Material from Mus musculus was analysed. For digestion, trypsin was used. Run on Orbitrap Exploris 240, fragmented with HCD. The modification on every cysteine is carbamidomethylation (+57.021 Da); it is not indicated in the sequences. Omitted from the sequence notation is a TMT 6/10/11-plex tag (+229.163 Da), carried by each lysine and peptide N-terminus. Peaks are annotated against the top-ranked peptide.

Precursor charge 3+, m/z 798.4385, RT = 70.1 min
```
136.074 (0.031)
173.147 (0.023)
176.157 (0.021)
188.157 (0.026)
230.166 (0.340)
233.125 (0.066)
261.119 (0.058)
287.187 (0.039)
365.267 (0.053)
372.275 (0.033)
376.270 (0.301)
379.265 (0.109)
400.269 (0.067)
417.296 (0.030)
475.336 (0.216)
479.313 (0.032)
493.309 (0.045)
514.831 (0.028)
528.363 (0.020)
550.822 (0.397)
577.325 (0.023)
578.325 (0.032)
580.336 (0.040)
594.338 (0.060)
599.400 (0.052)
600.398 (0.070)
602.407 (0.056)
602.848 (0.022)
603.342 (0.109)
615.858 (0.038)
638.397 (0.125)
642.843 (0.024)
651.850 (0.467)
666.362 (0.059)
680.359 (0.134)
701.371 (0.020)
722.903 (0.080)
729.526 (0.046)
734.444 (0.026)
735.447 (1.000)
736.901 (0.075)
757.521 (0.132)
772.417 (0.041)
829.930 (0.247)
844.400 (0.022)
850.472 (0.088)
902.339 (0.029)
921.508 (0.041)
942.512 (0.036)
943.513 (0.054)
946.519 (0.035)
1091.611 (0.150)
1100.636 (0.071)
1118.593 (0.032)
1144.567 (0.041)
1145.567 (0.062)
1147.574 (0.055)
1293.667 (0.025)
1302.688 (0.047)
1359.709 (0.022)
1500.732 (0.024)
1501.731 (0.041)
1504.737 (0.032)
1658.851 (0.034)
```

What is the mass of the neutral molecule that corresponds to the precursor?
2392.294 Da, obtained as 3 × (m/z − 1.00728).

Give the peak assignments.
  376.270 y1 +K
  475.336 y2 +V
  638.397 y3 +Y
  735.447 y4 +P
  850.472 y5 +D
  921.508 y6 +A
  1091.611 y8 +GL
  1293.667 y10 +SN(+0.98)
  287.187 b1 +G
  400.269 b2 +L
  757.521 b3 +K
  379.265 b3++
  493.309 b5++ +PM
  1100.636 b6 +D
  550.822 b6++
  594.338 b7++ +S
  1302.688 b8 +N(+0.98)
  651.850 b8++
  1359.709 b9 +G
  680.359 b9++
  736.901 b10++ +L
  772.417 b11++ +A
  1658.851 b12 +D
  829.930 b12++
  642.843 b8-H2O++
  372.275 a2
  729.526 a3
  233.125 internal-PY-CO
  261.119 internal-PY
  701.371 internal-KPMD
  136.074 Y immonium
  230.166 tag ion

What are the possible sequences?
GLKPMDSN(+0.98)GLADPYVK
Certainty: 0.99
Not ruled out: none

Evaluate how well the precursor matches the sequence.
The m/z calculates to 798.4500, so the error is -14.4 ppm.